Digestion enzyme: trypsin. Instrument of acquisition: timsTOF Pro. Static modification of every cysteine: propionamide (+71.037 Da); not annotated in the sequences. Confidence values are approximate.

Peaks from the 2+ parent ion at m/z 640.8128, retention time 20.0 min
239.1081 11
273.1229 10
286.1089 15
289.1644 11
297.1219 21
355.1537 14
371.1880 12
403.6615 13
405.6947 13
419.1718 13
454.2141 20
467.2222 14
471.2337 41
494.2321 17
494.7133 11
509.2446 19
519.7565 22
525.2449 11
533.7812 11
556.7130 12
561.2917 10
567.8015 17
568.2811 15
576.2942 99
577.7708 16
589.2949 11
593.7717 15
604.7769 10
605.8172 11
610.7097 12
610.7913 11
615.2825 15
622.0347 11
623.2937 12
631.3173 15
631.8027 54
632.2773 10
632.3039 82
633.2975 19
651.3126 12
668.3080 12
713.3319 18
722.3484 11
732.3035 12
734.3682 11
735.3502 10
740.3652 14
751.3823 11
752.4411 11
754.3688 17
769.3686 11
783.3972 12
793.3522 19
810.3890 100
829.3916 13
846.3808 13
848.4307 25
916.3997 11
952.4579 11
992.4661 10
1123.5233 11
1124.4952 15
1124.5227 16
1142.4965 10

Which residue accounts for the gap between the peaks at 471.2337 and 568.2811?
The gap is 97.0474, which matches proline (P), residue mass 97.0528.

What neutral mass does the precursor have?
1279.611 Da, the result of (m/z minus 1.00728) times 2.

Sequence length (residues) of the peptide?
Length: 12 residues.

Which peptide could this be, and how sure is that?
EGQRPGFGYGGR
Match probability: 0.99

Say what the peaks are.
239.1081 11 none
273.1229 10 none
286.1089 15 none
289.1644 11 y3+
297.1219 21 b3-H2O+
355.1537 14 none
371.1880 12 none
403.6615 13 none
405.6947 13 y8++
419.1718 13 none
454.2141 20 none
467.2222 14 none
471.2337 41 b4+
494.2321 17 none
494.7133 11 none
509.2446 19 y5+
519.7565 22 none
525.2449 11 b10++
533.7812 11 none
556.7130 12 none
561.2917 10 none
567.8015 17 none
568.2811 15 b5+
576.2942 99 y11++
577.7708 16 none
589.2949 11 none
593.7717 15 none
604.7769 10 none
605.8172 11 none
610.7097 12 none
610.7913 11 none
615.2825 15 none
622.0347 11 none
623.2937 12 none
631.3173 15 none
631.8027 54 parent-H2O++
632.2773 10 none
632.3039 82 parent-NH3++
633.2975 19 none
651.3126 12 none
668.3080 12 none
713.3319 18 y7+
722.3484 11 none
732.3035 12 none
734.3682 11 none
735.3502 10 none
740.3652 14 none
751.3823 11 none
752.4411 11 none
754.3688 17 b7-H2O+
769.3686 11 none
783.3972 12 none
793.3522 19 y8-NH3+
810.3890 100 y8+
829.3916 13 b8+
846.3808 13 none
848.4307 25 none
916.3997 11 none
952.4579 11 none
992.4661 10 b9+
1123.5233 11 none
1124.4952 15 none
1124.5227 16 none
1142.4965 10 none

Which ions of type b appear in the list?
b4, b5, b8, b9 and b10.

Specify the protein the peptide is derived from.
Myelin basic protein (MBP, P02686), residues 253 to 264.

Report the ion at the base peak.
Peak m/z 810.3890 -> y8+: the last 8 residues (PGFGYGGR), charge 1+.